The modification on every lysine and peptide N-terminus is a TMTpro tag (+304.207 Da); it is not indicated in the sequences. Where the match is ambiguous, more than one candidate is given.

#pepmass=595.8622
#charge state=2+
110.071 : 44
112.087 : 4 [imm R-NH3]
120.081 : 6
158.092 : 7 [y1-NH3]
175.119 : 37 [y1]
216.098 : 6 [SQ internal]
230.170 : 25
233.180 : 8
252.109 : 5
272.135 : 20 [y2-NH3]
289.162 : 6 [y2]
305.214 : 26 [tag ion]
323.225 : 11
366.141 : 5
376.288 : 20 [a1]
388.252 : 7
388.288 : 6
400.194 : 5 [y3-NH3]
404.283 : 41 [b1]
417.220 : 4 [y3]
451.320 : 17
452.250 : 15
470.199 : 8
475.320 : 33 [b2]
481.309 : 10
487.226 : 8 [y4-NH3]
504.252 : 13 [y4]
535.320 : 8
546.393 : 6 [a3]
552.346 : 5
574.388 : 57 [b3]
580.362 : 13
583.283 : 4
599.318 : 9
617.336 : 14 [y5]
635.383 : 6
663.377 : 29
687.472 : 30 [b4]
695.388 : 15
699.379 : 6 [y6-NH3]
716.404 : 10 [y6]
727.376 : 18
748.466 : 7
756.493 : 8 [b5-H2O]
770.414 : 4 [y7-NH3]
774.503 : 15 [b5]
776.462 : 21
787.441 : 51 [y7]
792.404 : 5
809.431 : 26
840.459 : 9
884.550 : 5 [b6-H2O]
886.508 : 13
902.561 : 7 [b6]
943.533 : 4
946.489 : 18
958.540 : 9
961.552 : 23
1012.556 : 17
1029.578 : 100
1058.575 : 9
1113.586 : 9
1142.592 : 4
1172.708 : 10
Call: VAVLSQNR (very high, 99%)
Modified residues: only the fixed ones | Monoisotopic mass: 1189.7104 Da | Precursor mass error: -0.4 ppm | Matched intensity: 44% | Cleavages seen: 7 of 7 | Neutral mass: 1189.710 Da | Residues the ladder does not order: none

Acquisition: Species sampled: Mus musculus. Experimental condition: strain: C57BL/6J; genotype: wild type; mixed in run: ages 6, 15, 24 and 30 months. The protease here was trypsin. Run on Orbitrap Fusion Lumos.